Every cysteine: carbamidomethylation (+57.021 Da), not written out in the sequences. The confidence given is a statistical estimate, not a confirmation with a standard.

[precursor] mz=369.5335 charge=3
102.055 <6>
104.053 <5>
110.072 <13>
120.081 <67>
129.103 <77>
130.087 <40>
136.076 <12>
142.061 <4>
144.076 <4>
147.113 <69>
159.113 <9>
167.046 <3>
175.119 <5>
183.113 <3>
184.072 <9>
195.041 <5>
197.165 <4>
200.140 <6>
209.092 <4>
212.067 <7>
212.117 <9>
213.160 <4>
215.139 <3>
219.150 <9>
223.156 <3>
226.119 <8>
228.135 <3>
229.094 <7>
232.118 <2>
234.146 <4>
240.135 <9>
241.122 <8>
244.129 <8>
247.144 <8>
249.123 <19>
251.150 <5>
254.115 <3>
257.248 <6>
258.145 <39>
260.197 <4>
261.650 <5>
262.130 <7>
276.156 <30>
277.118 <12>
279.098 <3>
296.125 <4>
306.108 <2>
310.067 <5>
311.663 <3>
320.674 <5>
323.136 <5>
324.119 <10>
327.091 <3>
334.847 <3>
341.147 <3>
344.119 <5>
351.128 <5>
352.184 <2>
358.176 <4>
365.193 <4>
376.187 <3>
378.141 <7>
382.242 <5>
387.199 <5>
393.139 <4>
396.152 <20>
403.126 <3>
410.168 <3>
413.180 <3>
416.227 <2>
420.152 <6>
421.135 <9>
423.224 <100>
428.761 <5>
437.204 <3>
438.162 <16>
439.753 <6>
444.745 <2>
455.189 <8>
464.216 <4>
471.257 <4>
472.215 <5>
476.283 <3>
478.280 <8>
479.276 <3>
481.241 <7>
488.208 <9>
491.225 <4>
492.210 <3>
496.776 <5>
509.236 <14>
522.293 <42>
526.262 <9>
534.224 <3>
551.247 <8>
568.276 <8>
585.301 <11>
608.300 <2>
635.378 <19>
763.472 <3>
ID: NNDKIVFEK 99%
Chemical formula: C49H79N13O16
Theoretical neutral mass: 1105.5768 Da
Precursor neutral mass: 1105.579 Da
Residues whose order the peaks leave open: none
What each peak is: y(1) at 147.113, y(2) at 276.156, y(3) at 423.224, y(3)++ at 212.117, y(4) at 522.293, y(4)++ at 261.650, y(5) at 635.378, y(6) at 763.472, y(6)++ at 382.242, y(7)++ at 439.753, y(8)++ at 496.776, b(2) at 229.094, b(3) at 344.119, b(4) at 472.215, b(5) at 585.301, b(7)++ at 416.227, y(1)-H2O at 129.103, y(1)-NH3 at 130.087, y(2)-H2O at 258.145, b(2)-NH3 at 212.067, b(3)-NH3 at 327.091, b(4)-NH3 at 455.189, b(5)-NH3 at 568.276, int(IV) at 213.160, int(VF-CO) at 219.150, int(DK) at 244.129, int(VF) at 247.144, int(FE-CO) at 249.123, int(FE) at 277.118, int(VFE-H2O) at 358.176, int(VFE) at 376.187, int(NDKI) at 471.257, immonium E at 102.055, immonium F at 120.081

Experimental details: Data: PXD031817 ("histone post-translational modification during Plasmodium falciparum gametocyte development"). The specimen is from Plasmodium falciparum 3D7. The study characterizes histone post-translational modifications in Plasmodium falciparum gametocytes across development. Histones were extracted from early (day 4, stage II), middle (day 8, stage III-IV) and late (day 12, stage V) gametocytes and analysed by mass spectrometry. Sample conditions: strain: 3D7; material: gametocytes; extract: acid-extracted histones, in-gel digest. Protease for the digest: trypsin. Instrument: Q Exactive Plus.